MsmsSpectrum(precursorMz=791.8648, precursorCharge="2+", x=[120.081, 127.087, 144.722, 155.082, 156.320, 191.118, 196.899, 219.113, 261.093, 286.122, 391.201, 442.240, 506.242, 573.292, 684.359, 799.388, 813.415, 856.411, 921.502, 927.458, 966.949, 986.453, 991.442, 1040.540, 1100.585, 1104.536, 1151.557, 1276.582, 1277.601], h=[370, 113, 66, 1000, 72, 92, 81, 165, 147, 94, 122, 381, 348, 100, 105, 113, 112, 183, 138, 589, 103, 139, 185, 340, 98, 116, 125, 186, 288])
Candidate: FAMELNELEPSM(ox)R
Certainty: fairly high, 90%
Elemental formula: C67H107N17O23S2; Error: -1.1 ppm; Explained intensity: 45%; Bonds covered: 4 of 12; Protein: Oxysterol-binding protein (LOC113493943, A0A7E5VHI8); Position in protein: 2073-2085; Measured neutral mass: 1581.715 Da
Annotated peaks: 927.458 = y_8-CH4SO; 442.240 = y_4-CH4SO; 120.081 = imm(F); 506.242 = y_4; 1040.540 = y_9-CH4SO; 991.442 = y_8; 219.113 = b_2; 1104.536 = y_9; 813.415 = y_7-CH4SO; 191.118 = a_2

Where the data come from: The study covers Spodoptera frugiperda and Trichoplusia ni. Recorded for this sample: strain: High Five; material: cells; extract: tryptic peptides, high pH reversed-phase prefractionated; method: MaxQuant Andromeda peak list, HCD FTMS. Cleavage enzyme: trypsin. Note that fragments of known charge are reported as if singly charged.